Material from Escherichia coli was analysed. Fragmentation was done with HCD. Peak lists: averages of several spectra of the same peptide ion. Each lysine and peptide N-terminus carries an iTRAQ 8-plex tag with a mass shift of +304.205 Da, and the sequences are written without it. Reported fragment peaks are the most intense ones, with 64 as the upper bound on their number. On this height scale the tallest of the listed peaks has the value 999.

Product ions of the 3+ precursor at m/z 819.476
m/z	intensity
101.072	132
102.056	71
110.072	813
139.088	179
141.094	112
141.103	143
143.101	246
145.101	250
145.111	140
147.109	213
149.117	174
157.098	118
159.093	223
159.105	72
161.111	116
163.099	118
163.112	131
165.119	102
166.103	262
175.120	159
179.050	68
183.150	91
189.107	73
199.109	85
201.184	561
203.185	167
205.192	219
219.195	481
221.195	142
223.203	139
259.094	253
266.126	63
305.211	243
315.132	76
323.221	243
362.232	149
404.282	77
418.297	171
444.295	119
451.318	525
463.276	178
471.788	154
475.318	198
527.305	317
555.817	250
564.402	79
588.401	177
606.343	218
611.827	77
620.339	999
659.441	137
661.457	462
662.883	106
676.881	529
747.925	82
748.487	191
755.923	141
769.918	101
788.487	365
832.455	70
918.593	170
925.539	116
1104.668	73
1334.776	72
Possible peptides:
  GLIAEHQGELWVASPLK	0.99
PTMs: only the fixed ones | Explained intensity: 52% | Protein match: Nitrite reductase (NADH) small subunit (nirD, P0A9I8) | Protein's organism: Escherichia coli | Residues whose order the peaks leave open: V12-A13
What each peak is:
101.072	132	Imm-Q
102.056	71	Imm-E
110.072	813	Imm-H
139.088	179	none
141.094	112	none
141.103	143	none
143.101	246	none
145.101	250	none
145.111	140	none
147.109	213	none
149.117	174	none
157.098	118	none
159.093	223	Imm-W
159.105	72	none
161.111	116	none
163.099	118	none
163.112	131	none
165.119	102	none
166.103	262	none
175.120	159	none
179.050	68	none
183.150	91	none
189.107	73	none
199.109	85	none
201.184	561	none
203.185	167	none
205.192	219	none
219.195	481	none
221.195	142	none
223.203	139	none
259.094	253	none
266.126	63	int HQ
305.211	243	tag ion
315.132	76	int QGE
323.221	243	none
362.232	149	b1+
404.282	77	none
418.297	171	none
444.295	119	none
451.318	525	y1+
463.276	178	b6++
471.788	154	none
475.318	198	b2+
527.305	317	b7++
555.817	250	b8++
564.402	79	y2+
588.401	177	b3+
606.343	218	none
611.827	77	b9-NH3++
620.339	999	b9++
659.441	137	b4+
661.457	462	y3+
662.883	106	none
676.881	529	b10++
747.925	82	none
748.487	191	y4+
755.923	141	none
769.918	101	b11++
788.487	365	b5+
832.455	70	none
918.593	170	y6+
925.539	116	b6+
1104.668	73	y7+
1334.776	72	none